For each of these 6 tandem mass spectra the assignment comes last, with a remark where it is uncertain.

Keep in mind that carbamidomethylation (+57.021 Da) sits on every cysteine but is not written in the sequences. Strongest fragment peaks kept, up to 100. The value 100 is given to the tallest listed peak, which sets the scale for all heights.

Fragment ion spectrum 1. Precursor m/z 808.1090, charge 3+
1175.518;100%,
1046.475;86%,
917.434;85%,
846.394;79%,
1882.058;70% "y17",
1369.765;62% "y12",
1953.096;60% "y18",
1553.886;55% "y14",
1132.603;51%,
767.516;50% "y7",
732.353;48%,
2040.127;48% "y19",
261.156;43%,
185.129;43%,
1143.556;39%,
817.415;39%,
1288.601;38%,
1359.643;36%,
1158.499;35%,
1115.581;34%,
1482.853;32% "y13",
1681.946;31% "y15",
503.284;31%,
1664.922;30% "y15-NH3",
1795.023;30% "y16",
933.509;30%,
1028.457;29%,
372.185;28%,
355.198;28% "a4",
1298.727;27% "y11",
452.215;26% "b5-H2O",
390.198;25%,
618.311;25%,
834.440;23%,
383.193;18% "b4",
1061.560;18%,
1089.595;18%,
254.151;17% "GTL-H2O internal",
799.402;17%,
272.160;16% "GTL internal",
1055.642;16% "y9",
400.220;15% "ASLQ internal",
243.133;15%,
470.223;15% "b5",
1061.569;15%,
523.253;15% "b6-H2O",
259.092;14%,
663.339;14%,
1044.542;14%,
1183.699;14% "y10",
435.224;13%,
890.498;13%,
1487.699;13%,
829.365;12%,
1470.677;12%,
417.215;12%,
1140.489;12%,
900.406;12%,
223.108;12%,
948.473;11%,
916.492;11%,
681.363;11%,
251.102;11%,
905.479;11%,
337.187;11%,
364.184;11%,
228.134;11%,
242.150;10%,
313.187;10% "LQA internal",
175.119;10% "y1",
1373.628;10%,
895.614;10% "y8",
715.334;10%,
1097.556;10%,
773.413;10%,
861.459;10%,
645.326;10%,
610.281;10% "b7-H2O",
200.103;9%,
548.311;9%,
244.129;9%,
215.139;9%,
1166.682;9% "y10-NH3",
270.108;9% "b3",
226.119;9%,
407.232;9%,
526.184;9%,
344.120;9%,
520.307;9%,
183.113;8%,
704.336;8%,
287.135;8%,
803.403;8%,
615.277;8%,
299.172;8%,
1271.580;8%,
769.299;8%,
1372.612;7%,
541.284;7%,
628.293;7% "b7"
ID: [Gln->pyro-Glu]-QGTLSASLQAIADQCKPVVVVVR (secure)
Mods: cyclisation to pyroglutamate on the N-terminus
Formula: C105H180N30O33S
Backbone bonds with an ion: 15 of 22
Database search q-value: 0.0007
Protein match: Phage tail sheath protein (HWQ14_08380, A0A7H8UCX9)
Protein's organism: Enterobacter cloacae

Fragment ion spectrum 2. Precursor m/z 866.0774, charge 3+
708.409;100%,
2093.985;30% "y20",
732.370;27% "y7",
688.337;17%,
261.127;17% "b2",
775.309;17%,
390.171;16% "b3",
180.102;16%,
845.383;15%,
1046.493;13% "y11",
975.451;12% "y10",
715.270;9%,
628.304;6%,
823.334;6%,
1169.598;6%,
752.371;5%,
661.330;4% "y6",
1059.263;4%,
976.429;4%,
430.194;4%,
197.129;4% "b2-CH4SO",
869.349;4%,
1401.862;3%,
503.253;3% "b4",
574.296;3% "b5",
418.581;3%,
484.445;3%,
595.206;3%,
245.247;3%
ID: LM[Oxidation]EIAQQQHAQQQAGADASQNNAK (probable)
Mods: oxidation on M2
Formula: C104H170N36O40S
Backbone bonds with an ion: 8 of 23
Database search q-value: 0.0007
Protein match: Chaperone protein DnaK (dnaK, A0A7H8UCG7)
Protein's organism: Enterobacter cloacae

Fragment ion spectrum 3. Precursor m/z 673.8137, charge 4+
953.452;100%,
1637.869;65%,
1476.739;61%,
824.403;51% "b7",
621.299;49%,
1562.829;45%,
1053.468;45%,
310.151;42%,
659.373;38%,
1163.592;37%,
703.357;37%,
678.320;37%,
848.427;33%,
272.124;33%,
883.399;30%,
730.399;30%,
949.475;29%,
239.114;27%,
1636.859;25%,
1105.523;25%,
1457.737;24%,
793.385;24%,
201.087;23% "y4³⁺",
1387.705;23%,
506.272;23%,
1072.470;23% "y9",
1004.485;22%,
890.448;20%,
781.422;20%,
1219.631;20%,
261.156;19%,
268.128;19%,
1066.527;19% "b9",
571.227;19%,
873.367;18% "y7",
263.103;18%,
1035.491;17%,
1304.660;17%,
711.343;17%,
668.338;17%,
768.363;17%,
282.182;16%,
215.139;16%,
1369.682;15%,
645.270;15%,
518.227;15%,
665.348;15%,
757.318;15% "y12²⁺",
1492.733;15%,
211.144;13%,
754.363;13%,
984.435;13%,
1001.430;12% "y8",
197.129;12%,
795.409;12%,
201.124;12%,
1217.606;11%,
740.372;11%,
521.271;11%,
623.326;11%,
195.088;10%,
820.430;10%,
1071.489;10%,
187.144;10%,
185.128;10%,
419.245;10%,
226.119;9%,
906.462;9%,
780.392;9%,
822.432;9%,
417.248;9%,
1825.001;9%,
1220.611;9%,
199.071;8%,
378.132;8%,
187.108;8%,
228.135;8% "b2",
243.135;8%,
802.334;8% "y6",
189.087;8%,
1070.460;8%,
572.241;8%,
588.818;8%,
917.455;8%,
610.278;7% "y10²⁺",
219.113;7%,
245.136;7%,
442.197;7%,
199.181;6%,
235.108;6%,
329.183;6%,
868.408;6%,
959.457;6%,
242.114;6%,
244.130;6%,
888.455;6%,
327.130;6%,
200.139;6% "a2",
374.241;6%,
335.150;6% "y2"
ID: LNRNPNDIELYMFAQANSEHCR (probable)
Mods: only the fixed ones
Formula: C113H174N36O37S2
Backbone bonds with an ion: 11 of 21
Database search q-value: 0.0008

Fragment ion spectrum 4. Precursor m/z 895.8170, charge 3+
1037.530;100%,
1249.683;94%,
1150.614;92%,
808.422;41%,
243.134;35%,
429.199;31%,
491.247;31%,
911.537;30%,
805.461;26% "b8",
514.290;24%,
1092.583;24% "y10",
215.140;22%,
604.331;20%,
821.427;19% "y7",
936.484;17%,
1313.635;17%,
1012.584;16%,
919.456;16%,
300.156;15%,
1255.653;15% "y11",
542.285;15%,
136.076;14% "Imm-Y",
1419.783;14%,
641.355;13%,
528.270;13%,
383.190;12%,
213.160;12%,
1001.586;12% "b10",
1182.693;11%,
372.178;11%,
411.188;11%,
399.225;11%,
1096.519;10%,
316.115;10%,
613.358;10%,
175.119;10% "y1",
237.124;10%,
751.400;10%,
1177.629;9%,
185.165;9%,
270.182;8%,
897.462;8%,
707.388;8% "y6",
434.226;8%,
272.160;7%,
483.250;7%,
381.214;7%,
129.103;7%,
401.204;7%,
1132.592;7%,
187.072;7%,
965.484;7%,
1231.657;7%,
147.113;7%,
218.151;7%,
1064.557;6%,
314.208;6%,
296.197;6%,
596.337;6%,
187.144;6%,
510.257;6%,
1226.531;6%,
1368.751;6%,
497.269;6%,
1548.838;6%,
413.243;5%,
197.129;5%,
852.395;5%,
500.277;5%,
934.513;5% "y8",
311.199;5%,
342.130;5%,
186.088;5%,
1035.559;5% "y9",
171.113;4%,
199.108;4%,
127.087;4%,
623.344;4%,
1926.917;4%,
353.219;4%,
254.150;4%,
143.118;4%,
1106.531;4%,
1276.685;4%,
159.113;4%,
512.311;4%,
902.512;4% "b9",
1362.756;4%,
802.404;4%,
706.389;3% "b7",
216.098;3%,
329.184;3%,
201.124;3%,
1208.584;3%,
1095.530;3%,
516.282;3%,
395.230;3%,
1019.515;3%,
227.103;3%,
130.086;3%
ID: IIAHVDGVPVLTSQYGTINGQYALR (favoured) / IIAHVDGVPVLTSQYGTLNGQYALR (outside chance)
Mass alone cannot separate the I and L versions.

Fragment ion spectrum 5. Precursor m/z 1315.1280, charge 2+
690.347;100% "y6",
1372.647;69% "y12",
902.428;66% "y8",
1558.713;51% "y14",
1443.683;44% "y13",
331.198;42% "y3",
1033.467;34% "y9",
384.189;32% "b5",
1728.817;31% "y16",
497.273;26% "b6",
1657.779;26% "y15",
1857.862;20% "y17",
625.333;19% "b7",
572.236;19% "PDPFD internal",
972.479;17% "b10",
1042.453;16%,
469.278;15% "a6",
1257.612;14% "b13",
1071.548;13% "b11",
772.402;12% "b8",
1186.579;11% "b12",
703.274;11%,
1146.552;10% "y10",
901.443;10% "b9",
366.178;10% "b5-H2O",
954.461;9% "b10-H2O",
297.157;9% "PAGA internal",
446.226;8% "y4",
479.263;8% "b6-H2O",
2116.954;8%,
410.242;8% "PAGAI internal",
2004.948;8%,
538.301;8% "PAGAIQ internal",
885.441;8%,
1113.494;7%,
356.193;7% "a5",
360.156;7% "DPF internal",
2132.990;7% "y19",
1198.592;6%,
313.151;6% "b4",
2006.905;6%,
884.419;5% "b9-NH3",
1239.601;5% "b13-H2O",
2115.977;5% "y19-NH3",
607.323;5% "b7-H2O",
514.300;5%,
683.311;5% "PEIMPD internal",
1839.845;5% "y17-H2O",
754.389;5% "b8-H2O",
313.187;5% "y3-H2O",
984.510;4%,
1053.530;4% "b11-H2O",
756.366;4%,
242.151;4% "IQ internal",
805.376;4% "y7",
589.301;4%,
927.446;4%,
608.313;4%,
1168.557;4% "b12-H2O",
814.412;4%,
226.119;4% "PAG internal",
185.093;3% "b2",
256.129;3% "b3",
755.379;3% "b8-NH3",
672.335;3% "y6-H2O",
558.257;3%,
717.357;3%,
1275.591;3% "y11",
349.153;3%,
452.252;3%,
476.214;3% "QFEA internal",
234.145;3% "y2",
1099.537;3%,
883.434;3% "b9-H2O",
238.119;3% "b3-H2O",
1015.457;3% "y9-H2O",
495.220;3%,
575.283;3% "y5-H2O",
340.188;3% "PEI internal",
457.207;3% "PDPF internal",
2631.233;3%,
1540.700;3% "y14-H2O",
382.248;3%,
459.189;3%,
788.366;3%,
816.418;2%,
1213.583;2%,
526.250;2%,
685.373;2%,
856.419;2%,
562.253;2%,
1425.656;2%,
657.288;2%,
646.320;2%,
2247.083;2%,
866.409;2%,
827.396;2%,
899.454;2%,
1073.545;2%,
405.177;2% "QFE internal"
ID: SPAGAIQFEAVDAPEIMPDPFDPSK (secure)
Mods: none
Formula: C118H177N27O39S
Backbone bonds with an ion: 21 of 24
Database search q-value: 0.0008
Protein match: Catalase-peroxidase (katG, A0AAW6S0H9)
Protein's organism: Enterobacter cloacae

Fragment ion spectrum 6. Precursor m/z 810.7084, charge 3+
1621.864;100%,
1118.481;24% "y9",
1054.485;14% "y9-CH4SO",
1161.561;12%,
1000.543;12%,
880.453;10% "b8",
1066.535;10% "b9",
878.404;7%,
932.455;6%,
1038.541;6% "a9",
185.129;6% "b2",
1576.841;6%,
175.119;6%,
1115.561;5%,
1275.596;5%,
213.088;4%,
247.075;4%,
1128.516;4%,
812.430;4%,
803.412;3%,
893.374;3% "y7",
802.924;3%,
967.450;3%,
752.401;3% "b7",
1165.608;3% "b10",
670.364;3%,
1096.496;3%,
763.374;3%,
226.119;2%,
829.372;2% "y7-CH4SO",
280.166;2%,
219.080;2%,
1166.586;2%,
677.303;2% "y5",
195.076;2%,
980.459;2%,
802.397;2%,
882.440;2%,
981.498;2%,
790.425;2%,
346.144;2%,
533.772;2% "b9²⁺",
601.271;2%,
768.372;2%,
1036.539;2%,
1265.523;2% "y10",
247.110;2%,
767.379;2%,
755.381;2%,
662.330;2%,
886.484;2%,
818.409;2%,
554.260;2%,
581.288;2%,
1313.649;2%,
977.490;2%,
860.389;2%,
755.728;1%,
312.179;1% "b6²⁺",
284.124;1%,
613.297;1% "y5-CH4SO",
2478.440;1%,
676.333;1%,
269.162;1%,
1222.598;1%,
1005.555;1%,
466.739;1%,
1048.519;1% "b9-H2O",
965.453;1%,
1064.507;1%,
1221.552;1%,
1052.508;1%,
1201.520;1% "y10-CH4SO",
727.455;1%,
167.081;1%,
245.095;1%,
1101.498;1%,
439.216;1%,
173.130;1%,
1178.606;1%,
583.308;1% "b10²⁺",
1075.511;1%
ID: LASLTHEQWVM[Oxidation]PQTDM[Oxidation]GYYK (probable)
Mods: oxidation on M11 and oxidation on M16
Formula: C108H160N26O34S2
Backbone bonds with an ion: 9 of 19
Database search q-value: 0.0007

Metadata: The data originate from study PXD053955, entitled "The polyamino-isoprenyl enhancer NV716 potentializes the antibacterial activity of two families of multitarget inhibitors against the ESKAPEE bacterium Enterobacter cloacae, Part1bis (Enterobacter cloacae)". organism=Enterobacter cloacae. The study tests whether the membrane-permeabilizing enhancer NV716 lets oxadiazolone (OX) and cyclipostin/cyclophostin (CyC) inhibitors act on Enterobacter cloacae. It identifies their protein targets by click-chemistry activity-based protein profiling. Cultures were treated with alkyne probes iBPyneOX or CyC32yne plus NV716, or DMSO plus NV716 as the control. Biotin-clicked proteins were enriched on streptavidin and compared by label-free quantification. Peptides were produced with trypsin as the protease. Instrument of acquisition: Q Exactive Plus. Fragments with a clear isotope pattern were recalculated as singly charged ions.